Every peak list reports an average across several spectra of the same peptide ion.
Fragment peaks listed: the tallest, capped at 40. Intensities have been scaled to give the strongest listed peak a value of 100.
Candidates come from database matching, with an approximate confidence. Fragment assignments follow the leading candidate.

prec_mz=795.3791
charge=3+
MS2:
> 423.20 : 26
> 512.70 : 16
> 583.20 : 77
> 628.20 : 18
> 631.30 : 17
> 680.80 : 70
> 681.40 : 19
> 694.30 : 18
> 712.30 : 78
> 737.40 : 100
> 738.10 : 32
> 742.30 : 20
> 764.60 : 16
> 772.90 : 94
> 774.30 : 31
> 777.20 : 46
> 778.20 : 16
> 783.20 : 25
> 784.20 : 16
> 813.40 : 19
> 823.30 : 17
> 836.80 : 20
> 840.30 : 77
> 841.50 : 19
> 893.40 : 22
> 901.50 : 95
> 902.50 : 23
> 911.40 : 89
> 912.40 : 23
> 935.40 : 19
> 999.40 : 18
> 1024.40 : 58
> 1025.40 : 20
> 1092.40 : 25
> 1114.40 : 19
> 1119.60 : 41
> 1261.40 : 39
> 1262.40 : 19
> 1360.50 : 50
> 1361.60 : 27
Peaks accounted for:
423.20	y3
583.20	y4
712.30	y5
840.30	y6
911.40	y7
1024.40	y8
512.70	y8(2+)
935.40	y15(2+)
1092.40	y19(2+)
628.20	b7
742.30	b8
813.40	b9
999.40	b10
1114.40	b11
1261.40	b12
631.30	b12(2+)
1360.50	b13
680.80	b13(2+)
737.40	b14(2+)
772.90	b15(2+)
836.80	b16(2+)
901.50	b17(2+)
1119.60	b20(2+)
694.30	y5-18
823.30	y6-17
912.40	y7+i
1025.40	y8+i
1262.40	b12+i
1361.60	b13+i
Likeliest peptide: SLGDAALNAWDFVLAQEC[+57.0215]FEK
ID confidence: 99%
Not ruled out: none
Modified residues: carbamidomethylation on C18 | Elemental formula: C107H158N26O34S | Theoretical neutral mass: 2383.1154 Da | Share of listed intensity explained: 82% | Bonds covered: 15 of 20 | Protein's organism: Schizosaccharomyces pombe

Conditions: Organism(s): Schizosaccharomyces pombe. Frag. method: CID. MS2 resolution: low (0.5 m/z tolerance).